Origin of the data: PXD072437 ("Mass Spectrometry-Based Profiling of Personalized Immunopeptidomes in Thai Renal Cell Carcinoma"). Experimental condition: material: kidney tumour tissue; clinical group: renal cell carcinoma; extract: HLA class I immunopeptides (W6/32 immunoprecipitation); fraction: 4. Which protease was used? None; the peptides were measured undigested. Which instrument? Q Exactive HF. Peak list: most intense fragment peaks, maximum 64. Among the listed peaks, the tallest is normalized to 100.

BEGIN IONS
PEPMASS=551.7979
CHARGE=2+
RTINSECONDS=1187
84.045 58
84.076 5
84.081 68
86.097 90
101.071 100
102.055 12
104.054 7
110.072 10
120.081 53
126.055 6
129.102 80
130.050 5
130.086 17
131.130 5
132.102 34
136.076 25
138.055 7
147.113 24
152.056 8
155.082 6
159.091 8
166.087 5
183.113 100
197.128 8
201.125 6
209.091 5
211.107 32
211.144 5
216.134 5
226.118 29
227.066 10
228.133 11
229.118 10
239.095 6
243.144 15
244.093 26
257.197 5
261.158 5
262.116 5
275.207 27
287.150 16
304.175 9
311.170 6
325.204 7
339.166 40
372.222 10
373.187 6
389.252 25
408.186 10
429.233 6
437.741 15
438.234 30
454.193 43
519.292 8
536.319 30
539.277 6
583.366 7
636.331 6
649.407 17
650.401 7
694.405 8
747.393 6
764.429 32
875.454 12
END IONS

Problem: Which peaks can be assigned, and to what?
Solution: y1+ +K (147.113), y2+ +K (275.207), y3+ +N (389.252), y4+ +F (536.319), y5+ +L (649.407), y5++ (325.204), y6+ +D (764.429), b2+ +(-17.03)-QV (211.107), b3+ +Q (339.166), b4+ +D (454.193), y1-H2O+ (129.102), y1-NH3+ (130.086), y2-H2O+ (257.197), y3-NH3+ (372.222), y4-NH3+ (519.292), y7-NH3+ (875.454), y7-H2O++ (437.741), y7-NH3++ (438.234), a1+ (84.045), a2+ (183.113), a3+ (311.170), internal DL-CO (201.125), internal VQ (228.133), internal DL (229.118), internal NK (243.144), internal QD (244.093), internal LF (261.158), internal FN (262.116), imm(K-NH3) (84.081), imm(L/I) (86.097), imm(Q) (101.071), imm(F) (120.081)

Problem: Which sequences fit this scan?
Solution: (-17.03)-QVQDLFNKK, probability 99%

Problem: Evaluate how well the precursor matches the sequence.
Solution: The theoretical value, m/z 551.7982, yields a relative error of -0.6 ppm.

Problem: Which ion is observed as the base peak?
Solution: The signal at m/z 183.113 is annotated a2+: the first 2 residues (QV), charge 1+, minus CO.

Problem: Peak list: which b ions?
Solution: b2, b3 and b4.